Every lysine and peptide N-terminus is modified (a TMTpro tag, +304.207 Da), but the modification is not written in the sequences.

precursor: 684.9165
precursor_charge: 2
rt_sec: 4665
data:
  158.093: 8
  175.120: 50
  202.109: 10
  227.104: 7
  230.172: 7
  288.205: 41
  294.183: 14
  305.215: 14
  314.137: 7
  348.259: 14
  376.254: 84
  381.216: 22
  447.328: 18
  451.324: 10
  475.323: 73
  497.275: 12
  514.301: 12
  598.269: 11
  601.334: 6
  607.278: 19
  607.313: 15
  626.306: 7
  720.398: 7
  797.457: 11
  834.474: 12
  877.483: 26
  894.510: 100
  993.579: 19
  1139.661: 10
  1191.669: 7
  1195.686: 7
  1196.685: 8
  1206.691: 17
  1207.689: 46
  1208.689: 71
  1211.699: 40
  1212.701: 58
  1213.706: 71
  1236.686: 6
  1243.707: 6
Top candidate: AVPPVSPELR
Match confidence: 0.99
Modifications: only the fixed ones
Intensity explained: 56%
Protein match: Chromosome alignment-maintaining phosphoprotein 1 (Champ1, Q8K327)
Protein's organism: Mus musculus
Measured neutral mass: 1367.818 Da
Fragment ions: {"y8": 894.510, "b1": 376.254, "b2": 475.323, "y1": 175.120, "y2": 288.205, "y8-NH3": 877.483, "internal PPVS": 381.216, "y9": 993.579, "a2": 447.328, "internal PPVSPE": 607.313, "a1": 348.259, "tag ion": 305.215, "internal VPP": 294.183, "y4-NH3": 497.275, "y4": 514.301, "y7": 797.457, "y1-NH3": 158.093, "internal PE": 227.104, "internal SPE": 314.137, "y5": 601.334}

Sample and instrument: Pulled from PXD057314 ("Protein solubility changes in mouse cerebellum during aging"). Derived from Mus musculus. Recorded for this sample: run type: fraction series; material: cerebellum; fraction: 64. The protease here was trypsin. The fragmentation method was HCD, and the measurements were made on Orbitrap Exploris 480.